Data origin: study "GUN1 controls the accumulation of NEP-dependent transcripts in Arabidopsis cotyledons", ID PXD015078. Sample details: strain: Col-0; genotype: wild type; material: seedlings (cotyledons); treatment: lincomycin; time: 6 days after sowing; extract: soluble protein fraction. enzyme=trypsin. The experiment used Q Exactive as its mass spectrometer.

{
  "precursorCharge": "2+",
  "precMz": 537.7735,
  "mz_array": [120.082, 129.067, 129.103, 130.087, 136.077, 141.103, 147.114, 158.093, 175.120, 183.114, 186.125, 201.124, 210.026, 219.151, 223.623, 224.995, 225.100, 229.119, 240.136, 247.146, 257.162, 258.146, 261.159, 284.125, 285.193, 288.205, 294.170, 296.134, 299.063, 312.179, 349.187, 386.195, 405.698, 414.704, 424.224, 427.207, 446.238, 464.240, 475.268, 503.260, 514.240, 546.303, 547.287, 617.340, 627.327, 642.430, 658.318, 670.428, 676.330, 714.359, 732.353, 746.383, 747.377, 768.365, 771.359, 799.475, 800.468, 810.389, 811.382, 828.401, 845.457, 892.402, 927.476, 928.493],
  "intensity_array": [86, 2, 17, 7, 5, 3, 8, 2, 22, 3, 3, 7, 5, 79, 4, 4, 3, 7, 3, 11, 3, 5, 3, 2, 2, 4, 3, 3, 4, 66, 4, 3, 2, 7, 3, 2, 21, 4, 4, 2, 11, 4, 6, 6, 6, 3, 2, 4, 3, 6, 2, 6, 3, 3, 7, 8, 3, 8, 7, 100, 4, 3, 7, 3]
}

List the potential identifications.
FVGGSLSDHR
ID confidence: firm

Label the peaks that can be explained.
imm. F: 120.082
y1-NH3+: 158.093
y1+: 175.120
internal-SL-H2O: 183.114
internal-SL: 201.124
a2+: 219.151
internal-GSL-H2O: 240.136
b2+: 247.146
internal-GSL: 258.146
y2-H2O+: 294.170
y2+: 312.179
y7++: 386.195
y8-H2O++: 405.698
y8++: 414.704
y3+: 427.207
y9++: 464.240
y4+: 514.240
y5+: 627.327
y6+: 714.359
y8-H2O+: 810.389
y8-NH3+: 811.382
y8+: 828.401
y9+: 927.476

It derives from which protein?
NADP-dependent malic enzyme 4, chloroplastic (NADP-ME4, Q9CA83), residues 379 to 388 (shared; other genes: 2).

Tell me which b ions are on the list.
b2.

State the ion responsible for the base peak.
m/z 828.401 represents y8+, namely the last 8 residues (GGSLSDHR), charge 1+.

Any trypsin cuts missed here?
It has none.